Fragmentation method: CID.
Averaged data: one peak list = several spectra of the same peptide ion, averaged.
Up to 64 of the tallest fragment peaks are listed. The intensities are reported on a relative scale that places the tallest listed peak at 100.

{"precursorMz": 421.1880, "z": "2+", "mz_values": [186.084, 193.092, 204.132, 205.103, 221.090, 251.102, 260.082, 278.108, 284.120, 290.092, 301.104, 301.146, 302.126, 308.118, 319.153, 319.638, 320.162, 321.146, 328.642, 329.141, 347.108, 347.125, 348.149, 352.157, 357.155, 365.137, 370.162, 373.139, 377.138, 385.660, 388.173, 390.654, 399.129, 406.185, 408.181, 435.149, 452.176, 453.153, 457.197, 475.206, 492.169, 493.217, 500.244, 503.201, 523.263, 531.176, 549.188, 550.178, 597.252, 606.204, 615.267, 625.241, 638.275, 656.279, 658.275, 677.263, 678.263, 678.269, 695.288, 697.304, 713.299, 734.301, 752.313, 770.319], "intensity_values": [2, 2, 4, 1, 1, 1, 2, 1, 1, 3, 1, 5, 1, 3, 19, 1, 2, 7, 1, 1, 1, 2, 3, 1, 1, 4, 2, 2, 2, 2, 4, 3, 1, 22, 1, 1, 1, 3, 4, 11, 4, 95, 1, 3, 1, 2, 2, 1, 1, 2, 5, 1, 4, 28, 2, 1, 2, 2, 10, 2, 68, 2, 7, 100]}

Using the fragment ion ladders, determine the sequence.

Taking the precursor at m/z 421.1880 with its charge of 2+, we get a neutral mass of 840.361 Da.

y series from the C-terminal end, starting value H2O + H+ (19.018):
y2 204.132: +185.114 = a gap (could be G + K, in either order)
y3 319.153: +115.021 = D
y4 406.185: +87.032 = S
y5 493.217: +87.032 = S
y6 656.279: +163.062 = Y
y7 713.299: +57.020 = G
y8 770.319: +57.020 = G
Intact peptide (MH+) less the final y ion: 71.05 = A

Reading, N- to C-terminus: AGGYSSD<gap 185.114> (unresolved stretches are given as masses).

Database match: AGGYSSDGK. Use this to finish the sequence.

GK accounts for the 185.114 gap (calc. 185.116).
Total: 840.361 Da calculated, 840.361 Da from the precursor.

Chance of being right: 99%
Ions assigned: 186.084: b3, 193.092: GY-CO internal, 204.132: y2, 221.090: GY internal, 251.102: YS internal, 260.082: SDG internal, 278.108: GGY internal, 290.092: SSD internal, 301.146: y3-H2O, 302.126: y3-NH3, 308.118: GYS internal, 319.153: y3, 319.638: y6-H2O++, 320.162: y3 iso1, 328.642: y6++, 348.149: y7-H2O++, 357.155: y7++, 365.137: GGYS internal, 385.660: y8++, 388.173: y4-H2O, 406.185: y4, 453.153: YSSD internal, 475.206: y5-H2O, 493.217: y5, 638.275: y6-H2O, 656.279: y6, 695.288: y7-H2O, 713.299: y7, 752.313: y8-H2O, 770.319: y8